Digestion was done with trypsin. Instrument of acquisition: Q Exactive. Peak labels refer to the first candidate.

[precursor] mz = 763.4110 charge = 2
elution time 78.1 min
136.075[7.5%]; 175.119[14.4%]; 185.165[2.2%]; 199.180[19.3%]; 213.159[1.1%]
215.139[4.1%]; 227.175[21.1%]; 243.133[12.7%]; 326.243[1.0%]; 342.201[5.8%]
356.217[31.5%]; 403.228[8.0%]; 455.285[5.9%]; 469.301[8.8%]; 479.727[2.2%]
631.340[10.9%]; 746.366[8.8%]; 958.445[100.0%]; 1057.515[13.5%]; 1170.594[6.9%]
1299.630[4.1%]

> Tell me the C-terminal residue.
R = arginine.

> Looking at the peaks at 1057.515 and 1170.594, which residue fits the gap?
The distance between the peaks is 113.079, which fits the residue mass of leucine or isoleucine (L/I), 113.084.

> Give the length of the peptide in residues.
13 residues.

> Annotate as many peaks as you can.
ion	m/z
y1	175.119
y3	403.228
y5	631.340
y6	746.366
y8	958.445
y8^2	479.727
y9	1057.515
y10	1170.594
y11	1299.630
b2	227.175
b3	356.217
b4	469.301
a2	199.180
LV-28 internal	185.165
LV internal	213.159
LE-28 internal	215.139
LE internal	243.133
ELV internal	342.201
LELV internal	455.285

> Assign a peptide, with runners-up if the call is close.
LLELVPDDLDVER
Confidence: near certain, 99%

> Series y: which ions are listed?
y1, y3, y5, y6, y8, y9, y10 and y11.

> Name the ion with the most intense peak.
You are looking at y8 at m/z 958.445, which corresponds to the last 8 residues (PDDLDVER), charge 1+.

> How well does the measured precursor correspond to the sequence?
Computed m/z 763.4090, giving +2.6 ppm error.

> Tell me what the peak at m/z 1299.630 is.
Ion: y11. m/z: 1299.630. Corresponds to the last 11 residues (ELVPDDLDVER), charge 1+.